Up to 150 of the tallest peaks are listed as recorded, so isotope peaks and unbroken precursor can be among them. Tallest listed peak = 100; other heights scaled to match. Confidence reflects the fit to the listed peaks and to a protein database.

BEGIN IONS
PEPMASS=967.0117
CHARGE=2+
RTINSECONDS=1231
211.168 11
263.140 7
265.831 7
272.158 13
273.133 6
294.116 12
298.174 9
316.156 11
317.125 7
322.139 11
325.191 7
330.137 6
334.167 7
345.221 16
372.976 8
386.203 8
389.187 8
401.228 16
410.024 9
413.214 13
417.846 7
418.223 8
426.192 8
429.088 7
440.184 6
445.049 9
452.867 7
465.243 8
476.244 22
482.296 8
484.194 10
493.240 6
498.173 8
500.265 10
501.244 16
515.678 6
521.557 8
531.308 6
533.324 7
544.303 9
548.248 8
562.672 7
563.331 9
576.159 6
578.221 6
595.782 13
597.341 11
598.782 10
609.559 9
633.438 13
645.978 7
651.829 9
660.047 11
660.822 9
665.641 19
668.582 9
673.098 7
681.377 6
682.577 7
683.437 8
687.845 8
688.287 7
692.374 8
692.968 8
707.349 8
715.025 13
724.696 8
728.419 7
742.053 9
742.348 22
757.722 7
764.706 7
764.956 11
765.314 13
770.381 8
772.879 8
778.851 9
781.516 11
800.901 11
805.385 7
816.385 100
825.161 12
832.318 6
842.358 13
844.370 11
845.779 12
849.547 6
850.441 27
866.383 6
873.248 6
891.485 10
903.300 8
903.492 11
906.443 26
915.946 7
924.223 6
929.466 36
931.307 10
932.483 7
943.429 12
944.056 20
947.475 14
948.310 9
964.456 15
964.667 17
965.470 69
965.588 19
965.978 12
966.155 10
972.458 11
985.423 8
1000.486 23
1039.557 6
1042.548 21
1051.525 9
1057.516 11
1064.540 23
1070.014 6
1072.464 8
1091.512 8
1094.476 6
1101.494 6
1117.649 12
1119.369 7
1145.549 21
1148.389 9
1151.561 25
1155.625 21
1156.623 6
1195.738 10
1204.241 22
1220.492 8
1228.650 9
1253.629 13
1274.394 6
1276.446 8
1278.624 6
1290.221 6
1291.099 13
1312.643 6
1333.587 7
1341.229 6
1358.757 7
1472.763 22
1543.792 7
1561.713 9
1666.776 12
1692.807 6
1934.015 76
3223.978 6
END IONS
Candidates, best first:
1. LYALDTTLILPQDATER: 90%
Precursor error: -6.0 ppm; Matched intensity: 14%; Bond coverage: 6 of 16; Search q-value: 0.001; Stretches of unproven order: L1-L4, D5-T7, P11-D13, A14-R17
Fragment assignments: y4+ 476.244 | y7+ 816.385 | y8+ 929.466 | y8++ 465.243 | y9+ 1042.548 | y10+ 1155.625 | y13+ 1472.763 | b8+ 891.485 | b10+ 1117.649 | y10+ 13C 1156.623

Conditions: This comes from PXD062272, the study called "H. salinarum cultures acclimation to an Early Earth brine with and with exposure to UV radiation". The sample analysed here came from Halobacterium salinarum NRC-1. Recorded for this sample: strain: NRC-1; material: cell envelope extract; extract: cell envelope proteins, tryptic digest. The sample was digested using trypsin. Acquired on maXis.